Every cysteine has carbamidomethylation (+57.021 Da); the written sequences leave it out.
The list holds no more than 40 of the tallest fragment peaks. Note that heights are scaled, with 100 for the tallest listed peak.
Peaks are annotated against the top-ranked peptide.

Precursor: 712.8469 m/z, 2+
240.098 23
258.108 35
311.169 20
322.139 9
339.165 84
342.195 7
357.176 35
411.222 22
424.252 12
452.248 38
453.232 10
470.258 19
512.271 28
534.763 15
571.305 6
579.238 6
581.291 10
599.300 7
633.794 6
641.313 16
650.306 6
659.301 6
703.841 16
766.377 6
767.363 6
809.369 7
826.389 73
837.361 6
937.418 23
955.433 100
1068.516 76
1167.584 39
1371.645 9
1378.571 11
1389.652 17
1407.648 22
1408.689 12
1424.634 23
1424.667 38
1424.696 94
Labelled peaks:
411.222,y3
512.271,y4
641.313,y5
826.389,y7
955.433,y8
1068.516,y9
534.763,y9++
1167.584,y10
258.108,b2
357.176,b3
470.258,b4
599.300,b5
809.369,y7-NH3
937.418,y8-H2O
240.098,b2-H2O
339.165,b3-H2O
452.248,b4-H2O
453.232,b4-NH3
581.291,b5-H2O
766.377,b7-H2O
571.305,a5
703.841,p-H2O++
Proposed sequence: EQVLENAETYTK 0.99
Modifications: none
Chemical formula: C61H97N15O24
Bonds covered: 7 of 11
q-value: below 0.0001
Precursor neutral mass: 1423.679 Da
Order not fixed by the main ion series: E1-Q2, N6-A7, Y10-K12

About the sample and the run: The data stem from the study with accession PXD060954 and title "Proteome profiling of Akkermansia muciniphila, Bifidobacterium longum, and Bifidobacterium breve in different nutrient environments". The analysed material came from Akkermansia muciniphila ATCC BAA-835. The proteins had been digested by trypsin. The experiment used timsTOF Pro as its mass spectrometer.